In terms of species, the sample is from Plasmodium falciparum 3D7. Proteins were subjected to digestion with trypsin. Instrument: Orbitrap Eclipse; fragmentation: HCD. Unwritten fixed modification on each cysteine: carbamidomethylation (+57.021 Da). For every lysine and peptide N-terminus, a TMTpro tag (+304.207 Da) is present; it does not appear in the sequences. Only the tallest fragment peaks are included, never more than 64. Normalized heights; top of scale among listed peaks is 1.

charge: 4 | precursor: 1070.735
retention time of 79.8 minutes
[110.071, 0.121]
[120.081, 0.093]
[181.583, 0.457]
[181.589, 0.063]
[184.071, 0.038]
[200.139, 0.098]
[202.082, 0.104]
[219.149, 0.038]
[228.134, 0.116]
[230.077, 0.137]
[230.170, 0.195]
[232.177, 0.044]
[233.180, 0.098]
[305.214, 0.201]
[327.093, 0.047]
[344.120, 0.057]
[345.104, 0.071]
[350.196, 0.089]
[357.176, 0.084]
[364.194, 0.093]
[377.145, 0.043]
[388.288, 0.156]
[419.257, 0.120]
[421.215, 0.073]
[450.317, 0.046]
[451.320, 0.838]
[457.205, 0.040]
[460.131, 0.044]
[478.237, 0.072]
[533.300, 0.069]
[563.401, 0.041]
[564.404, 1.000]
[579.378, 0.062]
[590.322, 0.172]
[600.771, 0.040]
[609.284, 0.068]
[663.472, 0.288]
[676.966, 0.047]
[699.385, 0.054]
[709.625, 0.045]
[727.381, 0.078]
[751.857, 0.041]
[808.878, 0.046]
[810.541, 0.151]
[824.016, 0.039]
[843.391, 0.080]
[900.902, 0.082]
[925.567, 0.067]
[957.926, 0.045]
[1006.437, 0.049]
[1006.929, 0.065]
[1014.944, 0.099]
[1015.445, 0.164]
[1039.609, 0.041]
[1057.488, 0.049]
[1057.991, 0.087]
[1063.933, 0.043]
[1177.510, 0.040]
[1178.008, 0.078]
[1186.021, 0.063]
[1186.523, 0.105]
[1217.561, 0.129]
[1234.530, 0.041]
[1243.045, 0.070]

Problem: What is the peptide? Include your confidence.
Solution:
1) NNGHNNFDERNS[+79.9663]DNNINDNINSNDDNDFVLK | high, 99%

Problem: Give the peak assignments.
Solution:
110.071,immonium H
120.081,immonium F
184.071,int(NS-H2O)
200.139,int(NI-CO)
202.082,int(NS)
228.134,int(NI)
230.077,int(DN)
305.214,intact tag
344.120,int(DNN)
345.104,int(NDD)
364.194,b4^2
377.145,int(NFD)
419.257,b1
421.215,b5^2
451.320,y1
457.205,int(DNNI)
460.131,int(DDND)
478.237,b6^2
533.300,b2
564.404,y2
590.322,b3
600.771,b8-NH3^2
609.284,b8^2
663.472,y3
699.385,a4
709.625,b15^3
727.381,b4
751.857,b10^2
808.878,b11^2
810.541,y4
843.391,b12-H3PO4^2
900.902,b13-H3PO4^2
925.567,y5
957.926,b14-H3PO4^2
1014.944,b15-H3PO4^2
1015.445,b15-H3PO4^2+i
1039.609,y6
1063.933,b15^2
1186.021,b18-H3PO4^2
1186.523,b18-H3PO4^2+i
1217.561,b8
1243.045,b19-H3PO4^2